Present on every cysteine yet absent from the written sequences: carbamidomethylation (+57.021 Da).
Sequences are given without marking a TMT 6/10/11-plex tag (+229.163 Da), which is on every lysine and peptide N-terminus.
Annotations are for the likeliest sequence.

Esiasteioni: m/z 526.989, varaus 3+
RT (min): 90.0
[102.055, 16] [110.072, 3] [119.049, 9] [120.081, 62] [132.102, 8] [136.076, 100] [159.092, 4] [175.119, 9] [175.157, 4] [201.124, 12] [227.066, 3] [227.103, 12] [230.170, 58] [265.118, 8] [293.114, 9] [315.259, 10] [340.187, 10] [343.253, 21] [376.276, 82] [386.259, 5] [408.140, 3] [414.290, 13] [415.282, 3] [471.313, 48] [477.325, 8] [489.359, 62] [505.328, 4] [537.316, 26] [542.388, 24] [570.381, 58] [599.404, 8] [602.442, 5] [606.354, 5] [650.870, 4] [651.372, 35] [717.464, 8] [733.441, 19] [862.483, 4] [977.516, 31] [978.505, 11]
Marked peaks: 376.276 -> y1, 489.359 -> y2, 602.442 -> y3, 717.464 -> y4, 343.253 -> b1, 414.290 -> b2, 471.313 -> b3, 570.381 -> b4, 733.441 -> b5, 862.483 -> b6, 977.516 -> b7, 315.259 -> a1, 542.388 -> a4, 265.118 -> internal-YE-CO, 293.114 -> internal-YE, 408.140 -> internal-YED, 102.055 -> imm. E, 136.076 -> imm. Y, 230.170 -> cleaved tag
ID: IAGVYEDLLK
Chance of being right: 99%
Modifications: only the fixed ones; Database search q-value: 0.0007; From protein: Albumin domain-containing protein (AFM, A0ABI7XFI2); Measured neutral mass: 1577.945 Da; Order taken from the database: none

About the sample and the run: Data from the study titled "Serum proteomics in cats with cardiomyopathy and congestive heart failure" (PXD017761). Source organism: Felis catus. Protease: trypsin. Instrument | Q Exactive.